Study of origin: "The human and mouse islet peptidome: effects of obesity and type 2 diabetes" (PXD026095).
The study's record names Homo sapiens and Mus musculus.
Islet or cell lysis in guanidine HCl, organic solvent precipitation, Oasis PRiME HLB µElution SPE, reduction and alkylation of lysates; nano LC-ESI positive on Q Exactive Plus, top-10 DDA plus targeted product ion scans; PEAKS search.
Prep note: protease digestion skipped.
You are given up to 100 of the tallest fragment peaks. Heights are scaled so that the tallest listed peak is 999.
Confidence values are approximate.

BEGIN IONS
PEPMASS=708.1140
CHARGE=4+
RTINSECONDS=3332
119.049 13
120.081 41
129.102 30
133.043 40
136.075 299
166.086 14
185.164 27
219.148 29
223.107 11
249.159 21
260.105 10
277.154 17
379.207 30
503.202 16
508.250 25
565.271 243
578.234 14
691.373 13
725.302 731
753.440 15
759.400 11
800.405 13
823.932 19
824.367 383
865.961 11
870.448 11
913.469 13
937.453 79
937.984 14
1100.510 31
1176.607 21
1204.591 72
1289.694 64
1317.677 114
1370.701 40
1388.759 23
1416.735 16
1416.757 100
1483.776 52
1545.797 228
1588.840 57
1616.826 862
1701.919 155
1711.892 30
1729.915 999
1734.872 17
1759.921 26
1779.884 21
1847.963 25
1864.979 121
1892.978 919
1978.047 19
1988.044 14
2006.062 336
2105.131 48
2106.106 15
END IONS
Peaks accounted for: 166.09 y1+ +F; 223.11 y2+ +G; 379.21 y3+ +R; 508.25 y4+ +E; 565.27 y5+ +G; 725.30 y6+ +C[Carbamidomethyl]; 824.37 y7+ +V; 937.45 y8+ +L; 1100.51 y9+ +Y; 753.44 b6+; 913.47 b7+ +C[Carbamidomethyl]; 1204.59 b10+ +GPH; 1317.68 b11+ +L; 1416.76 b12+ +V; 1545.80 b13+ +E; 1616.83 b14+ +A; 1729.92 b15+ +L; 1892.98 b16+ +Y; 2006.06 b17+ +L; 2105.13 b18+ +V; 800.41 b14-NH3++; 1711.89 b15-H2O+; 937.98 b16-H2O++; 1988.04 b17-H2O+; 219.15 a2+; 1176.61 a10+; 1289.69 a11+; 1388.76 a12+; 1588.84 a14+; 1701.92 a15+; 1864.98 a16+; 1978.05 a17+; 249.16 int. LY-CO; 260.11 int. VC[Carbamidomethyl]; 277.15 int. LY; 503.20 int. C[Carbamidomethyl]GER; 120.08 imm. F; 133.04 imm. C(cam); 136.08 imm. Y; 2106.11 b18+ 13C
Top hit: FVKQHLC[Carbamidomethyl]GPHLVEALYLVC[Carbamidomethyl]GERGF - 99%
Modifications: carbamidomethylation on C7 and carbamidomethylation on C19; Calculated monoisotopic mass: 2828.4254 Da; Error: +0.5 ppm; Cleavages seen: 16 of 23; Protein match: Insulin-1 (Ins1, P01325); Organism: Mus musculus; Order not shown by the fragments: F1-L6, G8-H10